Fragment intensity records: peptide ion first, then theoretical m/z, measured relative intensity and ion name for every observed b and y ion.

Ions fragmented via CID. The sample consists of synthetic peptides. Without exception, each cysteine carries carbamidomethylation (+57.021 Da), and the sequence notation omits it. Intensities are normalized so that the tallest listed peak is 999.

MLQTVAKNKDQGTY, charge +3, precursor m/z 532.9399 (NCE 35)
182.0812 (50) "y1"
245.1318 (80) "b2"
283.1288 (10) "y2"
373.1904 (30) "b3"
443.7444 (50) "b8++"
468.2089 (40) "y4"
474.2381 (20) "b4"
477.2380 (30) "y8++"
507.7919 (10) "b9++"
512.7565 (60) "y9++"
562.2908 (40) "y10++"
565.3054 (50) "b10++"
573.3065 (20) "b5"
612.8146 (160) "y11++"
629.3347 (20) "b11++"
644.3436 (20) "b6"
657.8453 (10) "b12++"
676.8439 (999) "y12++"
708.3692 (230) "b13++"
711.3308 (10) "y6"
733.3859 (420) "y13++"
772.4386 (30) "b7"
825.3737 (20) "y7"

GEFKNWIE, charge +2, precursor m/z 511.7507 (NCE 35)
148.0604 (120) "y1"
187.0713 (90) "b2"
261.1445 (110) "y2"
334.1397 (40) "b3"
381.6821 (60) "b6++"
418.7187 (130) "y6++"
438.2242 (719) "b7++"
447.2238 (60) "y3"
462.2347 (50) "b4"
483.2400 (120) "y7++"
561.2667 (40) "y4"
576.2776 (20) "b5"
689.3617 (100) "y5"
762.3569 (220) "b6"
836.4301 (280) "y6"
875.4410 (999) "b7"

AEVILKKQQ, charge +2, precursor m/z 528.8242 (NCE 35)
201.0870 (350) "b2"
275.1350 (40) "y2"
300.1554 (400) "b3"
322.7081 (30) "y5++"
379.2502 (120) "y6++"
403.2299 (170) "y3"
413.2395 (210) "b4"
428.7844 (999) "y7++"
455.7896 (130) "b8++"
493.3057 (120) "y8++"
644.4090 (500) "y5"
654.4185 (20) "b6"
757.4930 (330) "y6"
782.5134 (120) "b7"
856.5615 (130) "y7"
910.5720 (70) "b8"

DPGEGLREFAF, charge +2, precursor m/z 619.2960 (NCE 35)
213.0870 (20) "b2"
237.1234 (50) "y2"
270.1085 (20) "b3"
399.1510 (230) "b4"
427.7038 (10) "b8++"
456.1725 (20) "b5"
484.7455 (360) "y8++"
501.2380 (150) "b9++"
513.2344 (60) "y4"
536.7565 (999) "b10++"
561.7825 (70) "y10++"
569.2566 (80) "b6"
669.3355 (90) "y5"
725.3577 (60) "b7"
782.4196 (30) "y6"
839.4410 (260) "y7"
854.4003 (50) "b8"
968.4836 (30) "y8"
1001.4687 (170) "b9"
1025.5051 (40) "y9"
1072.5059 (170) "b10"

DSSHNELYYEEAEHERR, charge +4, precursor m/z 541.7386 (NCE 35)
175.1190 (10) "y1"
203.0663 (10) "b2"
299.1644 (30) "y4++"
331.2201 (20) "y2"
335.6250 (20) "b6++"
363.6857 (10) "y5++"
392.1670 (150) "b7++"
399.2043 (50) "y6++"
406.8548 (240) "y9+++"
460.2627 (10) "y3"
461.2092 (240) "y10+++"
463.7256 (190) "y7++"
473.6987 (110) "b8++"
498.9039 (20) "y11+++"
528.2469 (240) "y8++"
555.2303 (30) "b9++"
609.7785 (999) "y9++"
611.9114 (20) "b15+++"
619.7516 (20) "b10++"
654.6294 (220) "y15+++"
670.2427 (100) "b6"
683.6401 (30) "y16+++"
684.2729 (10) "b11++"
691.3102 (889) "y10++"
747.8522 (50) "y11++"
783.3268 (200) "b7"
784.3128 (80) "b13++"
946.3901 (90) "b8"

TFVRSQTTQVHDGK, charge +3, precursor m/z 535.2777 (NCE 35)
204.1343 (90) "y2"
249.1234 (80) "b2"
252.6501 (20) "b4++"
278.1479 (10) "y5++"
319.1612 (50) "y3"
342.1772 (30) "y6++"
348.1918 (10) "b3"
360.1954 (20) "b6++"
392.7010 (60) "y7++"
410.7192 (20) "b7++"
443.2249 (100) "y8++"
456.2201 (130) "y4"
461.2431 (30) "b8++"
504.2929 (90) "b4"
507.2542 (110) "y9++"
525.2723 (240) "b9++"
555.2885 (130) "y5"
574.8066 (50) "b10++"
591.3250 (10) "b5"
628.8207 (100) "y11++"
643.3360 (80) "b11++"
678.3549 (999) "y12++"
683.3471 (150) "y6"
700.8495 (629) "b12++"
719.3835 (60) "b6"
729.3602 (50) "b13++"
751.8892 (130) "y13++"
784.3948 (60) "y7"
820.4312 (40) "b7"
885.4424 (30) "y8"
921.4789 (30) "b8"
1049.5375 (20) "b9"
1148.6058 (20) "b10"